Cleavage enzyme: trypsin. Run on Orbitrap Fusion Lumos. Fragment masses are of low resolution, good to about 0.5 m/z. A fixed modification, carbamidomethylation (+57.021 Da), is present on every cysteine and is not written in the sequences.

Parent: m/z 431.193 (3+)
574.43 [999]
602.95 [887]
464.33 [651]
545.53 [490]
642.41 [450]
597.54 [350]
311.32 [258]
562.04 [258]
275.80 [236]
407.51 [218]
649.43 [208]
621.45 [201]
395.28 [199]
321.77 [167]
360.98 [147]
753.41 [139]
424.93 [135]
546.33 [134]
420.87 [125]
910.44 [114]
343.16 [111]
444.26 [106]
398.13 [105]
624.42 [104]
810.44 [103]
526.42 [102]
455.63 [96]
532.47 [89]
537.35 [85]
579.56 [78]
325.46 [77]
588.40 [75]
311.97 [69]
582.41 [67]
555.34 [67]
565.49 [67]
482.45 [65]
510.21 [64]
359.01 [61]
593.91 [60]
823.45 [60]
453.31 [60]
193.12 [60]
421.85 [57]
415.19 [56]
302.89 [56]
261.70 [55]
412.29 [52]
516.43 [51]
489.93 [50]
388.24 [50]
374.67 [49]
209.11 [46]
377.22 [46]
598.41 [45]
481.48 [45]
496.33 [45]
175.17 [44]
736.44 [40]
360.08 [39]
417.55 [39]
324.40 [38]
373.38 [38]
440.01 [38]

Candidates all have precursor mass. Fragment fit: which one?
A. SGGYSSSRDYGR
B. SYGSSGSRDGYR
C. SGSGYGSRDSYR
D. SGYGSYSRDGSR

Answer: A
b and y ion matches: 10 for A, 8 for B, 5 for C and 6 for D.

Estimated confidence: near certain, 99%
Interpreted peaks:
m/z 574.43: y(10)²⁺
m/z 602.95: y(11)²⁺
m/z 464.33: y(8)²⁺
m/z 545.53: y(9)²⁺
m/z 395.28: y(3)
m/z 753.41: y(6)
m/z 420.87: y(7)²⁺
m/z 910.44: y(8)-NH3
m/z 510.21: y(4)
m/z 175.17: y(1)